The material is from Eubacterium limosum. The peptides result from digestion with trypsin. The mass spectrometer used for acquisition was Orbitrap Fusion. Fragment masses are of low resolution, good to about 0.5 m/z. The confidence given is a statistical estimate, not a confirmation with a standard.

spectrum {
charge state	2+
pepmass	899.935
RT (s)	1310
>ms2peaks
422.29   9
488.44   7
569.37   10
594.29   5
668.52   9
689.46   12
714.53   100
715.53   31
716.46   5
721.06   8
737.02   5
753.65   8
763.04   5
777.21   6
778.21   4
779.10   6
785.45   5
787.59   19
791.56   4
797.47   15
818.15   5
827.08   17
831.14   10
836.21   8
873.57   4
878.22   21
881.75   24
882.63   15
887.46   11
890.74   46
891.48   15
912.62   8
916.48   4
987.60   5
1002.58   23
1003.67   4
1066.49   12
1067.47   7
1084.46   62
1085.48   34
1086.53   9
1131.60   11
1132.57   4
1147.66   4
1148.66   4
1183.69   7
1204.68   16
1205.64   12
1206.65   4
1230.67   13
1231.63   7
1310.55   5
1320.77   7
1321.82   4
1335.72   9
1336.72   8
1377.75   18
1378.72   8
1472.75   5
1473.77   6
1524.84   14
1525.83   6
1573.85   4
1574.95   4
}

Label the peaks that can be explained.
y4 (422.29); y5 (569.37); y6 (668.52); y7 (797.47); y8 (912.62); y10 (1183.69); y12^2 (721.06); y13^2 (785.45); b7 (887.46); b8 (1002.58); b9 (1131.60); b10 (1230.67); b11 (1377.75); b11^2 (689.46); b12 (1524.84); b14^2 (827.08); precursor-H2O^2 (890.74); b8 M+1 (1003.67); b9 M+1 (1132.57); b10 M+1 (1231.63); b11 M+1 (1378.72); b12 M+1 (1525.83)

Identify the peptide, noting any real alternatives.
TKEQERDDEVFFGAK
ID confidence: 0.99
Competing matches: -

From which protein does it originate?
Uncharacterized protein (B2M23_10700, A0AAC9QU55), residues 29 to 43; the same sequence is also encoded elsewhere (other genes: 1).

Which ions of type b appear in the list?
b7, b8, b9, b10, b11, b12 and b14.

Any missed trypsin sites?
2, after K2 and R6.